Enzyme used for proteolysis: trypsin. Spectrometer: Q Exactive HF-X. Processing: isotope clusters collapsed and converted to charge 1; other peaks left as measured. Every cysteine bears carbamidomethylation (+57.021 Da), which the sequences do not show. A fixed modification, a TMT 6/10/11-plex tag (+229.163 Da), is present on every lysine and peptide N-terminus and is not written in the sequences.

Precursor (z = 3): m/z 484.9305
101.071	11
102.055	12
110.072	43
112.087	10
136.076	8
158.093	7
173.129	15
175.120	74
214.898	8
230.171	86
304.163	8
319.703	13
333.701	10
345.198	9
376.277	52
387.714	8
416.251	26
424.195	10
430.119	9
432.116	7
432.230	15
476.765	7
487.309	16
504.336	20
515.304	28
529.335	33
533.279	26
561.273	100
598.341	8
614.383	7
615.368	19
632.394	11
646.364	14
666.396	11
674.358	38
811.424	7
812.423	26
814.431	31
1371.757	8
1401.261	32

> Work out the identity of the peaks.
imm. Q (101.071), imm. E (102.055), intact tag (230.171), b1 (345.198), y1 (376.277), b2 (432.230), y2-NH3 (487.309), y2 (504.336), a3 (533.279), b3 (561.273), y3-H2O (614.383), y3-NH3 (615.368), y3 (632.394), a4 (646.364), b4 (674.358)

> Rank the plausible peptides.
DSEIM[+15.9949]QQK
P(correct): 0.99